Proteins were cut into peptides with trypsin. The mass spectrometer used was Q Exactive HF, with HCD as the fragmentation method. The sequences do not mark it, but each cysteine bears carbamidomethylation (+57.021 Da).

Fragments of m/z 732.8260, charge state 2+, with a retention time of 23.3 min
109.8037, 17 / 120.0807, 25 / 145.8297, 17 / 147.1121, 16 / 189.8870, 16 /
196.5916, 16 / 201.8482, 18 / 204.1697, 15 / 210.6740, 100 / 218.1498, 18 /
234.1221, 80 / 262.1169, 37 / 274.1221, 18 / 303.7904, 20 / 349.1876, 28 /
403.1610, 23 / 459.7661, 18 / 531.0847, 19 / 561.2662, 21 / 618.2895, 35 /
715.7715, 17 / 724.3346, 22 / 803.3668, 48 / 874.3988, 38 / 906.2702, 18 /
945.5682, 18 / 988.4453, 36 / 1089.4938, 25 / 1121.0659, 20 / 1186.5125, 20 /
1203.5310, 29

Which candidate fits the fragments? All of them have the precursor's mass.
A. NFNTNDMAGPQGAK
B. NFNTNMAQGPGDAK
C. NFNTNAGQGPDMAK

Best fit: C
A count of matched b and y ions gives 7 for A, 7 for B and 11 for C.

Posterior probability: 0.99
Peak identities: a2 = 234.1221, y8 = 803.3668, y9 = 874.3988, b2 = 262.1169, y10 = 988.4453, y6 = 618.2895, y12 = 1203.5310, y3 = 349.1876, Imm-F = 120.0807, y11 = 1089.4938, y5 = 561.2662, y12-NH3 = 1186.5125, y2 = 218.1498, y1 = 147.1121